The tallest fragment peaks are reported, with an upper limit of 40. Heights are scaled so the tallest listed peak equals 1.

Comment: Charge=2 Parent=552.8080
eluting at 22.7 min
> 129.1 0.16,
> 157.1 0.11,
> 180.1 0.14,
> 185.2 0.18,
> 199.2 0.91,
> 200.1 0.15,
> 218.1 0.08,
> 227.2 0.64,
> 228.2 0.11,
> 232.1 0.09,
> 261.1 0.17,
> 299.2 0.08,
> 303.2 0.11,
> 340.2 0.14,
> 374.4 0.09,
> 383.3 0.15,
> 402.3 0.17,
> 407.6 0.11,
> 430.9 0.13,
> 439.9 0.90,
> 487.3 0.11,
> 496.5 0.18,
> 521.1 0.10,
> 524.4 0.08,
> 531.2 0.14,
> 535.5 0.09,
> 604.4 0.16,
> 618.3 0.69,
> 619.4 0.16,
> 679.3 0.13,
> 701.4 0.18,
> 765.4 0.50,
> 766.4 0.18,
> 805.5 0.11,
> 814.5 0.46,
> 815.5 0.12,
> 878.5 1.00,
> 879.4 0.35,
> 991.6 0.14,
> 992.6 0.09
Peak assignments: y2+ +GR at 232.1; y3+ +A at 303.2; y4+ +V at 402.3; y5+ +E at 531.2; y6+ +S at 618.3; y7+ +M[+15.9949] at 765.4; y7++ at 383.3; y8+ +L at 878.5; y8++ at 439.9; y9+ +I at 991.6; y9++ at 496.5; b2+ +II at 227.2; b3+ +L at 340.2; b4+ +M[+15.9949] at 487.3; y1-H2O+ at 157.1; y7-H2O++ at 374.4; y8-H2O++ at 430.9; a2+ at 199.2; y6+ isotope at 619.4; y7+ isotope at 766.4; y8+ isotope at 879.4; y9+ isotope at 992.6
ID: IILM[+15.9949]SEVAGR
Estimated probability: 99%
Modified residues: oxidation on M4 | Elemental formula: C47H85N13O15S | Monoisotopic mass: 1103.6009 Da | Mass error: +0.5 ppm | Matched intensity: 73% | Bonds covered: 8 of 9 | Protein: Citramalate synthase (Ccel_3433, B8I1T6) | Residues: 328-337 | Protein's organism: Ruminiclostridium cellulolyticum

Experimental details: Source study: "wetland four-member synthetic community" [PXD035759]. Conditions of this sample: organism: Ruminiclostridium cellulolyticum + Desulfovibrio vulgaris + Methanospirillum hungatei + Methanosaeta concilii; strain: H10 + Hildenborough + JF-1 + GP6; material: cells (quad-culture cell pellet); medium: modified VM medium with 10 g/L cellulose. Protease for the digest: trypsin. For these measurements the instrument was LTQ Orbitrap Elite and fragmentation was done by HCD. Fragment masses are of low resolution, good to about 0.5 m/z.